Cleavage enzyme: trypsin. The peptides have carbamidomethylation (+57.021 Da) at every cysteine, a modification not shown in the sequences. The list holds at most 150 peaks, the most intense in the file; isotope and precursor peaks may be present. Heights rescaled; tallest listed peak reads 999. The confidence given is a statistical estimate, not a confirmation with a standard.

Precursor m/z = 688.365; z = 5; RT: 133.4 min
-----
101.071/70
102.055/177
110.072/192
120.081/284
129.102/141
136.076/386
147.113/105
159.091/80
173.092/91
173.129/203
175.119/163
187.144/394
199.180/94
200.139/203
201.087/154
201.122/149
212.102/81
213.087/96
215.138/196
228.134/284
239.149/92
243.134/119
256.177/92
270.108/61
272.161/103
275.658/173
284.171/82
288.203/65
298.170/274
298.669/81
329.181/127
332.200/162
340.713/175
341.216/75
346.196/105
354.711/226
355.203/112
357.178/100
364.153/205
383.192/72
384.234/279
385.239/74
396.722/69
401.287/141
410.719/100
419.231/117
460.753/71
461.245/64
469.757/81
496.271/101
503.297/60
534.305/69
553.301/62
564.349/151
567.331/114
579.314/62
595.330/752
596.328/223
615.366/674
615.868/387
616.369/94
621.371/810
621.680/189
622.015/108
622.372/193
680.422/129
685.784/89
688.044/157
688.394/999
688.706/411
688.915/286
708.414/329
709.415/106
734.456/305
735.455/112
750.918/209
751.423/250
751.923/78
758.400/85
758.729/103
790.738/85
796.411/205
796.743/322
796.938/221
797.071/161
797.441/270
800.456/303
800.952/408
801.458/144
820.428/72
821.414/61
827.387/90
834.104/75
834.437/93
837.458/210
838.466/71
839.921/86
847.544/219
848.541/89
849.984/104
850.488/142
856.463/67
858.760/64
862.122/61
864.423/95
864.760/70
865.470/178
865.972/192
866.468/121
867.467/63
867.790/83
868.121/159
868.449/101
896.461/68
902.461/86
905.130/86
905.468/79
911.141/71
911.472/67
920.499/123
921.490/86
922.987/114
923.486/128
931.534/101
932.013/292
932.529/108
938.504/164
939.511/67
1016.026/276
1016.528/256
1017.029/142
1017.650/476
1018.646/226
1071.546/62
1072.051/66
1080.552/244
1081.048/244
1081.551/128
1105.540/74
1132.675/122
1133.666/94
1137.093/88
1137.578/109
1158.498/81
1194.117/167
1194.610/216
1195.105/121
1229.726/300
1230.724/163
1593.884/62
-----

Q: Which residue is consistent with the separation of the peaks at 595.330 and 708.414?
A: The peaks are 113.084 apart, matching leucine or isoleucine (L/I) with residue mass 113.084.

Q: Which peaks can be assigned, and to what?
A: 101.071 imm Q | 102.055 imm E | 110.072 imm H | 120.081 b2-NH3++ | 136.076 imm Y | 159.091 imm W | 175.119 y1 | 187.144 int TI-CO | 200.139 int NL-CO | 212.102 int PN | 213.087 int PN[Deamidated] | 215.138 int TI | 228.134 int NL | 239.149 b2-NH3 | 243.134 int LE | 256.177 b2 | 270.108 int PN[Deamidated]G | 288.203 y2 | 298.170 b5++ | 298.669 b5++ M+1 | 329.181 int TIN | 341.216 int INL | 346.196 b6-NH3++ | 354.711 b6++ | 357.178 int NLE | 383.192 int PN[Deamidated]GI | 384.234 b3 | 385.239 b3 M+1 | 401.287 y3 | 410.719 b7-NH3++ | 419.231 b7++ | 460.753 b8-H2O++ | 461.245 b8-NH3++ | 469.757 b8++ | 564.349 y4 | 595.330 b5 | 596.328 b5 M+1 | 615.366 y11++ | 615.868 y11++ M+1 | 616.369 y11++ M+2 | 621.371 y5 | 622.372 y5 M+1 | 680.422 a6 | 708.414 b6 | 709.415 b6 M+1 | 734.456 y6 | 735.455 y6 M+1 | 758.400 y19+++ | 758.729 y19+++ M+1 | 796.411 y20+++ | 796.743 y20+++ M+1 | 796.938 y14++ | 797.071 y20+++ M+2 | 797.441 y14++ M+1 | 820.428 b7-NH3 | 834.104 y21+++ | 834.437 y21+++ M+1 | 837.458 b7 | 838.466 b7 M+1 | 847.544 y7 | 848.541 y7 M+1 | 856.463 y15-H2O++ | 864.423 b22+++ | 864.760 b22+++ M+1 | 865.470 y15++ | 865.972 y15++ M+1 | 866.468 y15++ M+2 | 867.790 y22+++ | 868.121 y22+++ M+1 | 868.449 y22+++ M+2 | 920.499 b8-H2O | 921.490 b8-NH3 | 922.987 y16++ | 923.486 y16++ M+1 | 938.504 b8 | 939.511 b8 M+1 | 1016.026 y17++ | 1016.528 y17++ M+1 | 1017.029 y17++ M+2 | 1017.650 y9 | 1018.646 y9 M+1 | 1071.546 y18-H2O++ | 1072.051 y18-H2O++ M+1 | 1080.552 y18++ | 1081.048 y18++ M+1 | 1081.551 y18++ M+2 | 1132.675 y10 | 1137.093 y19++ | 1194.117 y20++ | 1194.610 y20++ M+1 | 1195.105 y20++ M+2 | 1229.726 y11 | 1230.724 y11 M+1

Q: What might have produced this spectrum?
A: {"VRQPNLETINLEWDHPEHPN[Deamidated]GILIGYILR": 0.99}

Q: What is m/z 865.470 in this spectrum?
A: You are looking at y15++ at m/z 865.470, which corresponds to the last 15 residues (HPEHPNGILIGYILR), charge 2+.

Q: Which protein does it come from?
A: Neurofascin (Nfasc, Q810U3), residues 833 to 861.